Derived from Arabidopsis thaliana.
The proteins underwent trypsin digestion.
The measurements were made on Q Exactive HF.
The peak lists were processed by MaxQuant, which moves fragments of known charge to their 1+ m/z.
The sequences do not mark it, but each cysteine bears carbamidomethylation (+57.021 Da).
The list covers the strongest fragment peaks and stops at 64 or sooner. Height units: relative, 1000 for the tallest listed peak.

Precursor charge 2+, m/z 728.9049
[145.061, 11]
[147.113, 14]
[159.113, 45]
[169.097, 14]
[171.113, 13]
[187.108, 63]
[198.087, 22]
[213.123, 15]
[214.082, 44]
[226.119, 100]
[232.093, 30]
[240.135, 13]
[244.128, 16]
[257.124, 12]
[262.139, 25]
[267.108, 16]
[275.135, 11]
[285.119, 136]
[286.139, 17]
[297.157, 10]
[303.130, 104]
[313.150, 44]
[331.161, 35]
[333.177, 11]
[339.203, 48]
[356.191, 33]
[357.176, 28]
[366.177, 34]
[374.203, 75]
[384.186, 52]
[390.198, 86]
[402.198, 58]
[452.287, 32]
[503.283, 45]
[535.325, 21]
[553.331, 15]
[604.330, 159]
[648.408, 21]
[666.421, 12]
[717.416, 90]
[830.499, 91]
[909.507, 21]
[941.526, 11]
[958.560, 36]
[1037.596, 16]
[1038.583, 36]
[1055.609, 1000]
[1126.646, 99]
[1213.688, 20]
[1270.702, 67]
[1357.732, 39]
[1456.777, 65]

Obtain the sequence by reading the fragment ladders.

The 2+ precursor at m/z 728.9049 corresponds to a neutral mass of 1455.795 Da.

From a start of water plus a proton (19.018), the y ions read from the C-terminal end:
y1 147.113: +128.095 = K
y2 262.139: +115.026 = D
y3 333.177: +71.038 = A
y4 390.198: +57.021 = G
y5 503.283: +113.085 = L/I
y6 604.330: +101.047 = T
y7 717.416: +113.086 = L/I
y8 830.499: +113.083 = L/I
y9 958.560: +128.061 = Q
y10 1055.609: +97.049 = P
y11 1126.646: +71.037 = A
y12 1213.688: +87.042 = S
y13 1270.702: +57.014 = G
y14 1357.732: +87.030 = S
Step from the final y ion to the whole peptide (MH+): 99.07 = V

b ladder as read from the N-terminus, with a proton (1.007) as the base:
b2 187.108: +186.101 = a mass that would fit S + V
b3 244.128: +57.020 = G
b4 331.161: +87.033 = S
b5 402.198: +71.037 = A

Record: peptide VSGSAPQLITIGADK, matched; mass 1455.793 Da, calculated. The masses do not tell L from I, so that choice is not read from the ladders.

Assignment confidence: firm, 99%
Fragment annotation: y1 at 147.113 | y2 at 262.139 | y3 at 333.177 | y4 at 390.198 | y5 at 503.283 | y6 at 604.330 | y7 at 717.416 | y8 at 830.499 | y9 at 958.560 | y10 at 1055.609 | y11 at 1126.646 | y12 at 1213.688 | y13 at 1270.702 | y14 at 1357.732 | b2 at 187.108 | b3 at 244.128 | b4 at 331.161 | b5 at 402.198 | y9-NH3 at 941.526 | y10-H2O at 1037.596 | y10-NH3 at 1038.583 | b2-H2O at 169.097 | b3-H2O at 226.119 | b4-H2O at 313.150 | b5-H2O at 384.186 | a2 at 159.113 | a5 at 374.203 | int SG at 145.061 | int IG at 171.113 | int SGS-H2O at 214.082 | int SGS at 232.093 | int APQ at 297.157 | int SGSA at 303.130 | int PQL at 339.203 | int IGAD at 357.176 | int PQLI at 452.287 | int PQLIT at 553.331 | int PQLITI at 666.421